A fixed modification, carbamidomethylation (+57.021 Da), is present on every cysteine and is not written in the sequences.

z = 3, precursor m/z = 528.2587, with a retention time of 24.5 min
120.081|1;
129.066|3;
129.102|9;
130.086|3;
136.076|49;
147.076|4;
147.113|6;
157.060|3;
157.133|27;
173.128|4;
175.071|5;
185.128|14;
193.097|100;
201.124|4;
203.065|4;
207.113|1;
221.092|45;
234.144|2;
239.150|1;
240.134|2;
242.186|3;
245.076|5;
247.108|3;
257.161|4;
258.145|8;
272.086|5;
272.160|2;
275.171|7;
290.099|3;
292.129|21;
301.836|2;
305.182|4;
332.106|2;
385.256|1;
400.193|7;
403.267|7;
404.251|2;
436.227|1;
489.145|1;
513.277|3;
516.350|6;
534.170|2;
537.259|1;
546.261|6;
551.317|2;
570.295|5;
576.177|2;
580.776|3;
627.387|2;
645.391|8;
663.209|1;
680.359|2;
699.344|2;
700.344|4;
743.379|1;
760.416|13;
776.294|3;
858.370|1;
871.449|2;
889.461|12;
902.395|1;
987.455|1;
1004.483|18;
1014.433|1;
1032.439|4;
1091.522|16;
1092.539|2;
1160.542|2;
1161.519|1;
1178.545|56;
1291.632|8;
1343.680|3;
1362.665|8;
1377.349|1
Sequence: GYALSSDEDELKQK
How sure: 99%
Molecular formula: C67H107N17O27
Error: +1.3 ppm
Explained intensity: 88%
Backbone bonds with an ion: 12 of 13
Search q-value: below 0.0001
Protein: Nucleoporin Nup54 alpha-helical domain-containing protein (SMACR_05996, A0A8S8ZXB0)
Identified fragments:
a2	193.097
y10	1178.545
imm(Y)	136.076
b2	221.092
internal-AL-CO	157.133
b3	292.129
y8	1004.483
y9	1091.522
internal-AL	185.128
y6	760.416
y7	889.461
y1-H2O	129.102
y2-NH3	258.145
y11	1291.632
y5	645.391
y12	1362.665
y3	403.267
y2	275.171
y4	516.350
y1	147.113
y9 2+	546.261
internal-SS	175.071
internal-SSD-H2O	272.086
internal-DE	245.076
internal-SD	203.065
internal-LS-CO	173.128
y2-H2O	257.161
internal-SS-CO	147.076
internal-LS	201.124
y1-NH3	130.086
internal-SSD	290.099
y10-H2O 2+	580.776
internal-SS-H2O	157.060
internal-LK	242.186
internal-SDE	332.106
y10-H2O	1160.542
internal-ALS	272.160
y7-H2O	871.449
y5-H2O	627.387
internal-DEDE	489.145
y10-NH3	1161.519
y9-H2O 2+	537.259
y8-NH3	987.455
y7-H2O 2+	436.227
y3-H2O	385.256
Probably co-isolated: RNELGESDEFVASK [z=3] - y2 234.144, y3 305.182, b3 400.193, y4 404.251, b4 513.277, y5 551.317, b5 570.295, y6 680.359, b6 699.344

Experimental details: The sample analysed here came from Sordaria macrospora. enzyme=trypsin.